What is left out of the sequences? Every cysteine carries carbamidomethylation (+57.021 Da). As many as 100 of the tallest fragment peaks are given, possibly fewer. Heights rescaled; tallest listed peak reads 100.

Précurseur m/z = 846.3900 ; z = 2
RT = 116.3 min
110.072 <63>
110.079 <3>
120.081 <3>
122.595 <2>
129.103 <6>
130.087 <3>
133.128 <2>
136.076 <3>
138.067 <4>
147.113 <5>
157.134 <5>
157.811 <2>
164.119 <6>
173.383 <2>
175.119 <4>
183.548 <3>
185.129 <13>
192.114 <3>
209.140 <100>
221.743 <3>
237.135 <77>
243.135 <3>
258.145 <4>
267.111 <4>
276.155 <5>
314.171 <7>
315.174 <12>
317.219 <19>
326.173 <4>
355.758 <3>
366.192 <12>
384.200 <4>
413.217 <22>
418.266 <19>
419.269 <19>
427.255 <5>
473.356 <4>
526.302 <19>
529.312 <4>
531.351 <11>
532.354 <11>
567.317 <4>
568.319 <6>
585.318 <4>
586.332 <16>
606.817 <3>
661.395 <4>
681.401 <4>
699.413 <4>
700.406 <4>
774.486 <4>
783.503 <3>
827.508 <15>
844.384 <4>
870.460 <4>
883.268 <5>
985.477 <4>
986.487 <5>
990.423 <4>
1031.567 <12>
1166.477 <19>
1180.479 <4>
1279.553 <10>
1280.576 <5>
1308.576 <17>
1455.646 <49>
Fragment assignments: {"a2": 209.14, "b2": 237.14, "imm(H)": 110.07, "y11": 1455.65, "y3": 413.22, "b9": 1166.48, "y4": 526.30, "y10": 1308.58, "int AI": 185.13, "b3-H2O": 366.19, "b10": 1279.55, "y1-H2O": 129.10, "int AI-CO": 157.13, "y1": 147.11, "y2": 276.16, "y7": 870.46, "int HE": 267.11, "b3": 384.20, "y2-H2O": 258.15, "y8": 985.48, "imm(F)": 120.08, "y1-NH3": 130.09, "imm(Y)": 136.08}
Possible identities:
1) HVFCYDCAILHEK (99%)
Mods: only the fixed ones | Molecular formula: C75H110N20O21S2 | Monoisotopic mass: 1690.7596 Da | Intensity explained: 63% | Backbone bonds with an ion: 8 of 12 | Protein: E3 ubiquitin-protein ligase Hakai (CBLL1, Q75N03) | Protein's organism: Homo sapiens | Neutral mass: 1690.765 Da | Order not fixed by the main ion series: H1-V2, C4-Y5, C7-I9

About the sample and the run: Derived from Homo sapiens. Experimental condition: strain: HEK293T; material: cells; method: Q Exactive, data-dependent MS/MS. Digest: trypsin. Fragmentation was carried out by HCD.